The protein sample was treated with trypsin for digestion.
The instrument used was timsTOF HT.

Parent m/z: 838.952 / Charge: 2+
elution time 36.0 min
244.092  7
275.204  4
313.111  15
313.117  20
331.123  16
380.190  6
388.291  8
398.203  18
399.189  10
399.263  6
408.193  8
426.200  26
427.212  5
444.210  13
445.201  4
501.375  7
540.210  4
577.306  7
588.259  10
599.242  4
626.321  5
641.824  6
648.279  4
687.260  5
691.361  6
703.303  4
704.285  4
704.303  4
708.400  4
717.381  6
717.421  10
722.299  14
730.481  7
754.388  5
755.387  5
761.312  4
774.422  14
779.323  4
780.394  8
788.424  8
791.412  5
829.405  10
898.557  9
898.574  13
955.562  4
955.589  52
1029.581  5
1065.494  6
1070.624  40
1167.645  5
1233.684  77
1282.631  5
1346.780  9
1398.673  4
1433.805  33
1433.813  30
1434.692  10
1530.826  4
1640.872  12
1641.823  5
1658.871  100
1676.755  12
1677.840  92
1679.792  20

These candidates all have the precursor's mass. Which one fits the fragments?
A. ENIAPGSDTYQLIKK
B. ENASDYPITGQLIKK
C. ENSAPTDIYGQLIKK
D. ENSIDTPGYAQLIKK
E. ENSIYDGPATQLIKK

Result: E, ENSIYDGPATQLIKK.

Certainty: 0.99
Fragment annotation: 1233.684 [y11] | 955.589 [y9] | 1070.624 [y10] | 1433.805 [y13] | 426.200 [b4-H2O] | 313.117 [b3-H2O] | 398.203 [int. PATQ] | 331.123 [b3] | 722.299 [b6] | 774.422 [y14^2+] | 444.210 [b4] | 898.574 [y8] | 1346.780 [y12] | 388.291 [y3] | 730.481 [y6] | 244.092 [b2] | 501.375 [y4] | 708.400 [y13-H2O^2+] | 761.312 [b7-H2O] | 704.285 [b6-H2O] | 779.323 [b7] | 1530.826 [y14-NH3] | 275.204 [y2]